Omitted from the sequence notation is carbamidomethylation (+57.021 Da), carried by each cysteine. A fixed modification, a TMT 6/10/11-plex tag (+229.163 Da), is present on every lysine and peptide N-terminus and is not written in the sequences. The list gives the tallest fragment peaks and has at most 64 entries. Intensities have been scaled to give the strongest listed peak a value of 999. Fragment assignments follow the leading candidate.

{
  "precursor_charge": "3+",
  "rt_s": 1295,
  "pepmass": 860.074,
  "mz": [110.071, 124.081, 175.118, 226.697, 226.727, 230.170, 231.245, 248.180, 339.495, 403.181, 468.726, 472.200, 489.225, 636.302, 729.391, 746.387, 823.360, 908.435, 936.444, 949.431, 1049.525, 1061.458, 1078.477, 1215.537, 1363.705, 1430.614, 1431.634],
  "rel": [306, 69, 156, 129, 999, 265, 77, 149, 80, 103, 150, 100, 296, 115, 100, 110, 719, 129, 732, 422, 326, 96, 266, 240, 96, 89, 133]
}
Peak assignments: y1 175.118, y4 489.225, y5 636.302, y8 949.431, y9 1078.477, y10 1215.537, y12 1430.614, b5 823.360, b6 936.444, b7 1049.525, b10 1363.705, y4-17 472.200, y9-17 1061.458, immonium H 110.071, intact tag 230.170, y12 isotope 1431.634
Proposed peptide: MCTSNLIVTNHEGQQFPGCR (prob. 0.99)
Mods: only the fixed ones; Molecular formula: C104[13C]4H173N32[15N]O34S3; Monoisotopic mass: 2577.2089 Da; Cleavages seen: 10 of 19; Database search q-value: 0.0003

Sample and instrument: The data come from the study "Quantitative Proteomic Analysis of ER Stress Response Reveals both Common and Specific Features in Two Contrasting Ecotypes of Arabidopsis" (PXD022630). The sample was sourced from Arabidopsis thaliana. The sample: material: whole seedlings. The digest was prepared with trypsin. The instrument in this experiment was Q Exactive; ions were fragmented by HCD.